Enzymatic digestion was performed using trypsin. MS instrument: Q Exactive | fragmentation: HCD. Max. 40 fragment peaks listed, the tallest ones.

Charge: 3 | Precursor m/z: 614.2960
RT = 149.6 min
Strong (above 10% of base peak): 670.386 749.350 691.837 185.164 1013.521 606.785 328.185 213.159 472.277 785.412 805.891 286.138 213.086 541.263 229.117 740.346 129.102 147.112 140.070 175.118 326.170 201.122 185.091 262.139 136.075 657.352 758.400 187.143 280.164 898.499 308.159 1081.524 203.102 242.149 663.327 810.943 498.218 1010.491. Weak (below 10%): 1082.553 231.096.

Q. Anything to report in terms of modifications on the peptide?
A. Yes, this peptide has deamidation on N4.

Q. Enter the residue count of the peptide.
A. It contains 17 residues.

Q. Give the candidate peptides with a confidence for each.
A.
#1 ETLN[Deamidated]GLMADHTGQPLDK | very strong

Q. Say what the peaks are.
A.
m/z 147.112: y1 +K
m/z 262.139: y2 +D
m/z 472.277: y4 +PL
m/z 657.352: y6 +GQ
m/z 758.400: y7 +T
m/z 1010.491: y9 +DH
m/z 1081.524: y10 +A
m/z 541.263: y10++
m/z 606.785: y11++ +M
m/z 663.327: y12++ +L
m/z 691.837: y13++ +G
m/z 749.350: y14++ +N[Deamidated]
m/z 805.891: y15++ +L
m/z 231.096: b2 +ET
m/z 129.102: y1-H2O
m/z 740.346: y14-H2O++
m/z 213.086: b2-H2O
m/z 326.170: b3-H2O
m/z 498.218: b5-H2O
m/z 203.102: a2
m/z 201.122: LN[Deamidated]-CO internal
m/z 229.117: LN[Deamidated] internal
m/z 286.138: LN[Deamidated]G internal

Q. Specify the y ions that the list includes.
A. y1, y2, y4, y6, y7, y9, y10, y11, y12, y13, y14 and y15.

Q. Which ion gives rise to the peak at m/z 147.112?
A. Identity of m/z 147.112: y1 - the last residue (K), charge 1+.